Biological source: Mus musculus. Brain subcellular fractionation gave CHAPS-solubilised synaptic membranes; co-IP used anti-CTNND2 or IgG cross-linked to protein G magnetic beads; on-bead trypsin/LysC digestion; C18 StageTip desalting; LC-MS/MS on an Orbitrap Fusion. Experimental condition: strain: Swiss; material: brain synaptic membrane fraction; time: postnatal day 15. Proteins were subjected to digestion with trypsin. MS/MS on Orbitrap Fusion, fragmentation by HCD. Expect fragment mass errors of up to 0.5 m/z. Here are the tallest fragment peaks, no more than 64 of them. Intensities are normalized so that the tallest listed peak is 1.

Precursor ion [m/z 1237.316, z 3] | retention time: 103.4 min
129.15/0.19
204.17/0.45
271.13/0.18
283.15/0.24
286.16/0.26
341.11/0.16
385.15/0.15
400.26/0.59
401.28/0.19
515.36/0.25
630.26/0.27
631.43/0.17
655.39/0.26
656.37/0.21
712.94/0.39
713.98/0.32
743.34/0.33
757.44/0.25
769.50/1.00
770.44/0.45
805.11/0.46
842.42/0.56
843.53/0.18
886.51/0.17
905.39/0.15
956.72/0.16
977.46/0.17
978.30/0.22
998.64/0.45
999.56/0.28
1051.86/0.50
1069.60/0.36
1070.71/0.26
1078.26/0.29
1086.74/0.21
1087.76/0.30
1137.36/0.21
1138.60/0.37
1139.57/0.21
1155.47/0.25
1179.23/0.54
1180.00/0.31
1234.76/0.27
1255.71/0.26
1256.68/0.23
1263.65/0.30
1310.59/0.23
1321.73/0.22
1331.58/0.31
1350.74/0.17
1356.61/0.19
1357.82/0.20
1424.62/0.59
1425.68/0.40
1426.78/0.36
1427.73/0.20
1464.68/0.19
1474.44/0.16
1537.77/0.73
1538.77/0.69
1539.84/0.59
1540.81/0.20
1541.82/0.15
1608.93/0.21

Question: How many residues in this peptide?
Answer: Peptide length = 35 residues.

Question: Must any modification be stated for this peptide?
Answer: No, there is none to report.

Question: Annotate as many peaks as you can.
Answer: 204.17 -> y2, 400.26 -> y4, 515.36 -> y5, 630.26 -> y6, 743.34 -> y7, 842.42 -> y8, 998.64 -> y10, 1069.60 -> y11, 1255.71 -> y12, 1537.77 -> y15, 769.50 -> y15^2, 1608.93 -> y16, 805.11 -> y16^2, 1464.68 -> y28^2, 286.16 -> b2, 385.15 -> b3, 655.39 -> b6, 1263.65 -> b12, 978.30 -> b18^2, 1051.86 -> b19^2, 1356.61 -> b25^2, 129.15 -> y1-H2O, 1078.26 -> b20-H2O^2, 401.28 -> y4 M+1, 843.53 -> y8 M+1, 999.56 -> y10 M+1, 1070.71 -> y11 M+1, 1256.68 -> y12 M+1, 1538.77 -> y15 M+1

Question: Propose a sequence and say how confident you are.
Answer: VWVNGVKPGVVQYLGETQFAPGQWAGVVLDDPVGK
Conf.: 99%

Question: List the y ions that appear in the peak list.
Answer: y2, y4, y5, y6, y7, y8, y10, y11, y12, y15, y16 and y28.